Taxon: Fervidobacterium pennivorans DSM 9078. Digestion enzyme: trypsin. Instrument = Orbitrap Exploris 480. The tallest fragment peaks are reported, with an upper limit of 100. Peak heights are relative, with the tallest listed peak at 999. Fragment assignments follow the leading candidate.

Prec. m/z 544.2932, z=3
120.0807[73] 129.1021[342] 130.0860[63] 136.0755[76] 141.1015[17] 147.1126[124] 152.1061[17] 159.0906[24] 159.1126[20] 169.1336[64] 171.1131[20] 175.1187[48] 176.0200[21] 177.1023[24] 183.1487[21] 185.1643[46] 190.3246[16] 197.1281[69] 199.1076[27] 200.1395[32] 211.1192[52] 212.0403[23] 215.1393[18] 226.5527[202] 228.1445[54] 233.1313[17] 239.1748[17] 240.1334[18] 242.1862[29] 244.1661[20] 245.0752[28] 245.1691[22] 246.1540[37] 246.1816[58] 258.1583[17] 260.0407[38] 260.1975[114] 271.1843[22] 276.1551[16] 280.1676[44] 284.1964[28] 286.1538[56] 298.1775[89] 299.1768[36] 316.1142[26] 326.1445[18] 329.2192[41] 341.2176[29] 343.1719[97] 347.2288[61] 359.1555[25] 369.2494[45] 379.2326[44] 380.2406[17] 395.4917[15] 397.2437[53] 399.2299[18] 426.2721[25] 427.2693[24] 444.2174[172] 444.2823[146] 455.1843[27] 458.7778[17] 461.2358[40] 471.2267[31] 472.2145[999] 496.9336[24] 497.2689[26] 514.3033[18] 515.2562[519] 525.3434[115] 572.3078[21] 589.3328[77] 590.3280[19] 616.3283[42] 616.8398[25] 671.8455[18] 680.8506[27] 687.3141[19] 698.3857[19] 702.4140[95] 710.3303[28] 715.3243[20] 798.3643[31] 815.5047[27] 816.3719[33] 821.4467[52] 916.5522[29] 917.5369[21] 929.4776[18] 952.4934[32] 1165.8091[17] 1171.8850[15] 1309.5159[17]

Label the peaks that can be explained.
m/z 147.1126: y1+ +K
m/z 276.1551: y2+ +E
m/z 461.2358: y4+ +NA
m/z 589.3328: y5+ +K
m/z 702.4140: y6+ +I
m/z 815.5047: y7+ +I
m/z 916.5522: y8+ +T
m/z 458.7778: y8++
m/z 616.3283: y11++ +DAE
m/z 680.8506: y12++ +E
m/z 496.9336: y13+++ +K
m/z 715.3243: b7+
m/z 816.3719: b8+ +T
m/z 129.1021: y1-H2O+
m/z 130.0860: y1-NH3+
m/z 572.3078: y5-NH3+
m/z 671.8455: y12-H2O++
m/z 798.3643: b8-H2O+
m/z 316.1142: internal-EDA
m/z 427.2693: internal-IKNA
m/z 497.2689: y13+++ isotope

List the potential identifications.
AAKEDAETIIKNAEK
ID confidence: very strong